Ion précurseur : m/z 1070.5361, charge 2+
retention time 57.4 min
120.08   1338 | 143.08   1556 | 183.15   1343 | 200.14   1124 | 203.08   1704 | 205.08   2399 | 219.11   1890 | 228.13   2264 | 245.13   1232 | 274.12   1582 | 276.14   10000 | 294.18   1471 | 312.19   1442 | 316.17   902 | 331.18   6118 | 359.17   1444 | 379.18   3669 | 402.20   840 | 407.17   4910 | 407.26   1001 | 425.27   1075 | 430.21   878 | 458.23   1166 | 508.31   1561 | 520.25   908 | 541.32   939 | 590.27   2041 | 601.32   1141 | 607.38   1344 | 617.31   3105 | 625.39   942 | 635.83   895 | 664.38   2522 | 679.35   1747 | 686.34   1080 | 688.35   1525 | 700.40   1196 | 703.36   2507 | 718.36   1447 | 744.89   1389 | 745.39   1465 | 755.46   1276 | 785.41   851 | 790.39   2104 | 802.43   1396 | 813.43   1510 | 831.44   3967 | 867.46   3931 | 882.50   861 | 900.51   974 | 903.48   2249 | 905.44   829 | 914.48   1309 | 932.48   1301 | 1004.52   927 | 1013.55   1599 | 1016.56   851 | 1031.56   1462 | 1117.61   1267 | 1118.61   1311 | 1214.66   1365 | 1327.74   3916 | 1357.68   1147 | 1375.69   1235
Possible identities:
- FAGMPITLTVSTSSLNLMAAD, probability 99%
Modifications: none
Precursor mass error: -0.7 ppm
Share of listed intensity explained: 46%
Protein match: SHC-transforming protein 1 (SHC1, P29353)
Protein positions: 227-247
Taxon: Homo sapiens
Neutral mass: 2139.058 Da
Residues the ladder does not order: F1-A2, P5-I6, T12-N16, L17-A19, A20-D21
Fragment matches:
205.08: y_2+
520.25: y_5+
219.11: b_2+
276.14: b_3+
407.17: b_4+
617.31: b_6+
718.36: b_7+
831.44: b_8+
932.48: b_9+
1031.56: b_10+
1118.61: b_11+
813.43: b_8-H2O+
914.48: b_9-H2O+
1013.55: b_10-H2O+
1375.69: b_14-H2O+
379.18: a_4+
274.12: internal MAA
294.18: internal PIT-H2O
312.19: internal PIT
316.17: internal LMA
359.17: internal NLM
402.20: internal SSLN
425.27: internal PITL
430.21: internal NLMA
625.39: internal PITLTV
120.08: immonium F

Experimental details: Sample organism: Homo sapiens. Peptides were fragmented with HCD.